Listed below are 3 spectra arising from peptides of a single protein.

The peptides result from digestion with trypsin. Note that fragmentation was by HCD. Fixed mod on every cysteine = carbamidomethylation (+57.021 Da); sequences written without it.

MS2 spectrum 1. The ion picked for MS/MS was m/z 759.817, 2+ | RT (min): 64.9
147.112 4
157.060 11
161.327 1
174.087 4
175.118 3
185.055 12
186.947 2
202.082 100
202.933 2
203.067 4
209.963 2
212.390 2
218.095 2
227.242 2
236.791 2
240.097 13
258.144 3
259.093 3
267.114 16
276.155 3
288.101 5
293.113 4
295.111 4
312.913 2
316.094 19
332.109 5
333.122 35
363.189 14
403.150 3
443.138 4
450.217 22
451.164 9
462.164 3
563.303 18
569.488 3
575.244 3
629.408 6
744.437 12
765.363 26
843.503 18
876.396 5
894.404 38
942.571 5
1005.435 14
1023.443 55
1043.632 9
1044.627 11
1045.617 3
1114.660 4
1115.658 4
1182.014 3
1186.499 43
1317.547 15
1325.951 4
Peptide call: SNMYEESDLSSEK
Confidence: 0.99
What each peak is: y1 147.112, a2 174.087, b2-NH3 185.055, b2 202.082, SD internal 203.067, y2-H2O 258.144, EE internal 259.093, MY-CO internal 267.114, y2 276.155, YE internal 293.113, MY internal 295.111, b3-NH3 316.094, ESD internal 332.109, b3 333.122, y3 363.189, y4 450.217, y5 563.303, y7 765.363, y8-H2O 876.396, y8 894.404, y9-H2O 1005.435, y9 1023.443, y10 1186.499, y11 1317.547

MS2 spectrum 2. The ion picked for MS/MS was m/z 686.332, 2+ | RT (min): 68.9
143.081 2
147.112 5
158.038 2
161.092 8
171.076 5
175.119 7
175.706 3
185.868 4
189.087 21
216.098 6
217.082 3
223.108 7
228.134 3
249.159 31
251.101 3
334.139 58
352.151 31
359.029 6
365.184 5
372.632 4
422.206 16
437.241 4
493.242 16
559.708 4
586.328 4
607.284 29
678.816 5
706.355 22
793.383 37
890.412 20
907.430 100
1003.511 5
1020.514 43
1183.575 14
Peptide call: TSYINSVNAGSMK
Confidence: 0.99
What each peak is: y1 147.112, a2 161.092, b2-H2O 171.076, b2 189.087, AGS internal 216.098, SY-CO internal 223.108, IN internal 228.134, SY internal 251.101, b3-H2O 334.139, b3 352.151, y3 365.184, y4 422.206, y5 493.242, y6 607.284, y7 706.355, y8 793.383, y9-NH3 890.412, y9 907.430, y10 1020.514, y11 1183.575

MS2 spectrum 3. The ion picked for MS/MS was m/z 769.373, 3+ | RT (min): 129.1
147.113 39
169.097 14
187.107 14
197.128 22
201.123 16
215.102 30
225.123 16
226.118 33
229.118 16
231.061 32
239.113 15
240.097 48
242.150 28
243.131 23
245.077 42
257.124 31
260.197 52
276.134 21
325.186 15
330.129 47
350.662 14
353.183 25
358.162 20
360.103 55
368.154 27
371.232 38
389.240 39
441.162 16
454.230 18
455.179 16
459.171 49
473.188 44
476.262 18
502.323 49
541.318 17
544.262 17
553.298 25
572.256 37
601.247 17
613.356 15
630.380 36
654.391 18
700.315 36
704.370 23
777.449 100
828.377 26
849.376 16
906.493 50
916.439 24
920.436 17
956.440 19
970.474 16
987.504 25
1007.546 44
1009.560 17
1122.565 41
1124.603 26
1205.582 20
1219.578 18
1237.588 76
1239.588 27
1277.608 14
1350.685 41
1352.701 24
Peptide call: VDDELQQQLDDTEFQIELK
Confidence: 0.99
What each peak is: y1 147.113, a2 187.107, LD-CO internal 201.123, b2 215.102, EL-H2O internal 225.123, LD internal 229.118, DD internal 231.061, LQ internal 242.150, EL internal 243.131, DE internal 245.077, QQ internal 257.124, y2 260.197, FQ internal 276.134, b3 330.129, DEL internal 358.162, DDE internal 360.103, y3-H2O 371.232, y3 389.240, b4-H2O 441.162, b4 459.171, DDEL internal 473.188, y4 502.323, a5 544.262, b5 572.256, y5-NH3 613.356, y5 630.380, b6 700.315, y6 777.449, b7 828.377, y7 906.493, b8 956.440, y8 1007.546, y9 1122.565, y10-H2O 1219.578, y10 1237.588, y11 1350.685

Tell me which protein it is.
Uncharacterized protein (B9G79_16015, A0A1Z3NBW6, Bdellovibrio bacteriovorus).

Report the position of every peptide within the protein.
TSYINSVNAGSMK (228-240), SNMYEESDLSSEK (316-328), VDDELQQQLDDTEFQIELK (359-377).

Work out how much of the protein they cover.
45 of 384 residues covered (12%).